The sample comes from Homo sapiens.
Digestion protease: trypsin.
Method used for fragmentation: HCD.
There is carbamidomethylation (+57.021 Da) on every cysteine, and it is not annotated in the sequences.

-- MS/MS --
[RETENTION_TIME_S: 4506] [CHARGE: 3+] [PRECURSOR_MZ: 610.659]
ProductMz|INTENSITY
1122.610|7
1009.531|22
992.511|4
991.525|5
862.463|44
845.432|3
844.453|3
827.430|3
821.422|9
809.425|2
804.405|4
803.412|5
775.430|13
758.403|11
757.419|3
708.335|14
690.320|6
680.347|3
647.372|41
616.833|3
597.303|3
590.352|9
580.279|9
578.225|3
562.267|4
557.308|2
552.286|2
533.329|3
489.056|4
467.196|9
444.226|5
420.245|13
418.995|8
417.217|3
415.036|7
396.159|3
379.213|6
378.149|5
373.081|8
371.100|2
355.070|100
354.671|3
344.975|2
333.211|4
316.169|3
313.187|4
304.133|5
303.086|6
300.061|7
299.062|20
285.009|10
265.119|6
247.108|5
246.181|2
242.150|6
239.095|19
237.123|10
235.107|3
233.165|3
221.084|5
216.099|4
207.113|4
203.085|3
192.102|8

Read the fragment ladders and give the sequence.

The neutral mass is 1828.955 Da for the 3+ precursor at m/z 610.659.

y ladder, read from the C-terminal end, beginning with water plus a proton (19.018):
y2 246.181: +227.163 = maybe K + V; order not shown
y3 333.211: +87.030 = S
y4 420.245: +87.034 = S
y5 533.329: +113.084 = L/I
y6 590.352: +57.023 = G
y7 647.372: +57.020 = G
y8 775.430: +128.058 = Q
y9 862.463: +87.033 = S
y10 1009.531: +147.068 = F
y11 1122.610: +113.079 = L/I
From the last y ion to the whole peptide (MH+): 707.35 = a gap of unknown composition

b ions, from the N-terminus, starting at a proton (1.007):
b2 265.119: +264.112 = maybe T + Y; order not shown
b3 396.159: +131.040 = M
b4 467.196: +71.037 = A
b5 580.279: +113.083 = L/I
b6 708.335: +128.056 = Q
b7 821.422: +113.087 = L/I

These steps get as far as <gap 264.112>MALQLFSQGGLSS<gap 227.163>, leaving the gaps open. Any L could be I.

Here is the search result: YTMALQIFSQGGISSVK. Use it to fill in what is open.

YT accounts for the 264.112 gap (calc. 264.111).
VK accounts for the 227.163 gap (calc. 227.163).
Whole peptide: calculated 1828.939 Da, measured 1828.955.

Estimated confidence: very strong, 99%
Assigned peaks:
862.463 y9
647.372 y7
1009.531 y10
708.335 b6
775.430 y8
420.245 y4
758.403 y8-NH3
237.123 a2
590.352 y6
580.279 b5
821.422 b7
467.196 b4
1122.610 y11
265.119 b2
242.150 LQ internal
690.320 b6-H2O
379.213 y8-H2O(2+)
803.412 b7-H2O
444.226 MALQ internal
991.525 y10-H2O
378.149 b3-H2O
304.133 TMA internal
247.108 b2-H2O
313.187 ALQ internal
216.099 SQ internal
562.267 b5-H2O
992.511 y10-NH3
207.113 FS-CO internal
333.211 y3
845.432 y9-NH3
316.169 MAL internal
235.107 FS internal
203.085 MA internal
533.329 y5
417.217 TMAL internal
396.159 b3
757.419 y8-H2O
616.833 y12-H2O(2+)
680.347 a6
844.453 y9-H2O
552.286 a5
246.181 y2